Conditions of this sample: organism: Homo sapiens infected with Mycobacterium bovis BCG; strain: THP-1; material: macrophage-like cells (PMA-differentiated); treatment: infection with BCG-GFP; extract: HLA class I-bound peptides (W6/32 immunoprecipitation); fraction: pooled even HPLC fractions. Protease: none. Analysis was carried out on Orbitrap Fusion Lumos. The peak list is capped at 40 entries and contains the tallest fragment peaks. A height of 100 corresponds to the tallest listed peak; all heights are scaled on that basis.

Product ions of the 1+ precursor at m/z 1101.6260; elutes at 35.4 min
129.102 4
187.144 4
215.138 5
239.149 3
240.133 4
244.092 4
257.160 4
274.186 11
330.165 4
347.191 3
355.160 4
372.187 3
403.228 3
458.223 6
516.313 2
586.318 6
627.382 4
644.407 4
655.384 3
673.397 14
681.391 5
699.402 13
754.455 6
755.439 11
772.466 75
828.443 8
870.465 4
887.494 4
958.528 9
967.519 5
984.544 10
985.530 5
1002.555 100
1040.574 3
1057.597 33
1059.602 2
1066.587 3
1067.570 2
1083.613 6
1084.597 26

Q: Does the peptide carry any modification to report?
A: No, there is none to report.

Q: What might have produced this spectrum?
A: TLDQKIERV (prob. 99%)

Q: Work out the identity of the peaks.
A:
187.14: a2+
215.14: b2+
244.09: internal DQ
257.16: internal QK
274.19: y2+
330.17: b3+
372.19: internal DQK
403.23: y3+
458.22: b4+
516.31: y4+
586.32: b5+
627.38: y5-NH3+
644.41: y5+
681.39: b6-H2O+
699.40: b6+
754.46: y6-H2O+
755.44: y6-NH3+
772.47: y6+
828.44: b7+
870.47: y7-NH3+
887.49: y7+
967.52: b8-NH3+
984.54: b8+
1083.61: precursor-H2O+
1084.60: precursor-NH3+

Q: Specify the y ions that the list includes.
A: y2, y3, y4, y5, y6 and y7.